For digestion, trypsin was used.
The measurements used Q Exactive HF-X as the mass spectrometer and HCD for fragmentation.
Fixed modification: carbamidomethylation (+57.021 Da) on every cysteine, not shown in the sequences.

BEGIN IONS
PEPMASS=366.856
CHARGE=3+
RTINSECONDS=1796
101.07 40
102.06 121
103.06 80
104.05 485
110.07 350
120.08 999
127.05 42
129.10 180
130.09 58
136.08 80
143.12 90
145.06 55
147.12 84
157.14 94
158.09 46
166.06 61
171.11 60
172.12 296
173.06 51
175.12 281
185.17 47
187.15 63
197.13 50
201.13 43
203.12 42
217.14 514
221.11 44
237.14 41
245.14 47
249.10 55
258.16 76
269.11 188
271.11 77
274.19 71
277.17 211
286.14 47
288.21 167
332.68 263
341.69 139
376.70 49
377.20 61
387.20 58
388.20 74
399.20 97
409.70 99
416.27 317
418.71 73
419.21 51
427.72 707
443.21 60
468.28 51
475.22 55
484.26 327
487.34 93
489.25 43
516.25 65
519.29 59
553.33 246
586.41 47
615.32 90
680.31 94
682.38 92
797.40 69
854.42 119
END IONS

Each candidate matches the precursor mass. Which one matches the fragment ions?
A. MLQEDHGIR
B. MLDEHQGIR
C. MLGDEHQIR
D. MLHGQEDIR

Pick C, MLGDEHQIR. Per candidate, the matched b and y ions number 6 for A, 6 for B, 12 for C and 6 for D.

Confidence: very strong, 99%
Ions assigned:
* 427.72 = y7^2
* 217.14 = a2
* 104.05 = immonium M
* 110.07 = immonium H
* 484.26 = y8^2
* 416.27 = y3
* 175.12 = y1
* 332.68 = y5-18^2
* 553.33 = y4
* 277.17 = y4^2
* 288.21 = y2
* 341.69 = y5^2
* 102.06 = immonium E
* 854.42 = y7
* 399.20 = y6^2
* 143.12 = int(LG-28)
* 418.71 = y7-18^2
* 797.40 = y6
* 171.11 = int(LG)
* 145.06 = int(GD-28)
* 173.06 = int(GD)
* 245.14 = b2
* 286.14 = int(LGD)
* 158.09 = y1-17
* 101.07 = immonium Q